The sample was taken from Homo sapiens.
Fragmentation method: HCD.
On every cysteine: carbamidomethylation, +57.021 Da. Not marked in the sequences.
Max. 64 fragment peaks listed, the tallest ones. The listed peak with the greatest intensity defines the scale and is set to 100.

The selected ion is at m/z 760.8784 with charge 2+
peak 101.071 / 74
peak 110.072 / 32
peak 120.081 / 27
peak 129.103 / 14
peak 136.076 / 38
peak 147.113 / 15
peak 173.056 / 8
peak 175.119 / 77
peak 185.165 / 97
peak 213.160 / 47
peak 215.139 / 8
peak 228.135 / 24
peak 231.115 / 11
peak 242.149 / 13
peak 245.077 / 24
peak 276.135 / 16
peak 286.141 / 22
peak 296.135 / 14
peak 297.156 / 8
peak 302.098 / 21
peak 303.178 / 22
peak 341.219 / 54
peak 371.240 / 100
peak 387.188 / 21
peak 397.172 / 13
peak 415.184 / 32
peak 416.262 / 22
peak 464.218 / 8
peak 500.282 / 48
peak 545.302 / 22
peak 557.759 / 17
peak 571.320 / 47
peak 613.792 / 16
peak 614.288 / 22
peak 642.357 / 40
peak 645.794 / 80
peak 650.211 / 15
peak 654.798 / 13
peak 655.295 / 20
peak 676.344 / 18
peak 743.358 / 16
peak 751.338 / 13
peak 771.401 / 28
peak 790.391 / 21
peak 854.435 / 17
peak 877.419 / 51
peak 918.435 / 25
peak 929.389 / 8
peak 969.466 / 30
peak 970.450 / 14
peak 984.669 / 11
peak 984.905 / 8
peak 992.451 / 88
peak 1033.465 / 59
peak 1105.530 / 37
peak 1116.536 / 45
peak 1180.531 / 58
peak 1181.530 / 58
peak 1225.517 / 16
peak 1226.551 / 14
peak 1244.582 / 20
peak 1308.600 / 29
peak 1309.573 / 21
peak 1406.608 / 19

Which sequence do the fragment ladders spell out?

The precursor sits at m/z 760.8784 with charge 2+, so the neutral mass is 1519.742 Da.

y series from the C-terminal end, starting value H2O + H+ (19.018):
y1 175.119: +156.101 = R
y3 371.240: +196.121 = a gap (could be P + V, in either order)
y4 500.282: +129.042 = E
y5 571.320: +71.038 = A
y6 642.357: +71.037 = A
y7 771.401: +129.044 = E
y8 918.435: +147.034 = M(+15.99)
y9 1033.465: +115.030 = D
y10 1180.531: +147.066 = F
y11 1308.600: +128.069 = Q
From the last y ion to the whole peptide (MH+): 212.15 = a gap (could be L/I + V, in either order)

We read the b series from the N-terminus, starting from a proton (1.007):
b2 213.160: +212.153 = a gap (could be L/I + V, in either order)
b3 341.219: +128.059 = Q

Together the steps give [gap 212.153]QFDM[+15.9949]EAAE[gap 196.121]R, with each open stretch written as its mass.

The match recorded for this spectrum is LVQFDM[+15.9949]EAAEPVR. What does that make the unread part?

212.153 = LV (calculated 212.152)
196.121 = PV (calculated 196.121)
Its calculated mass is 1519.734 Da, and the precursor gives 1519.742.

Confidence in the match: 0.99
Ions assigned:
175.119  y1 +R
371.240  y3 +PV
500.282  y4 +E
571.320  y5 +A
642.357  y6 +A
771.401  y7 +E
918.435  y8 +M[+15.9949]
1033.465  y9 +D
1180.531  y10 +F
1308.600  y11 +Q
654.798  y11++
213.160  b2 +LV
341.219  b3 +Q
854.435  y8-CH4SO
969.466  y9-CH4SO
1116.536  y10-CH4SO
645.794  y11-H2O++
185.165  a2
228.135  int VQ
276.135  int QF
101.071  Q immonium
120.081  F immonium
655.295  y11++ isotope
1181.530  y10 isotope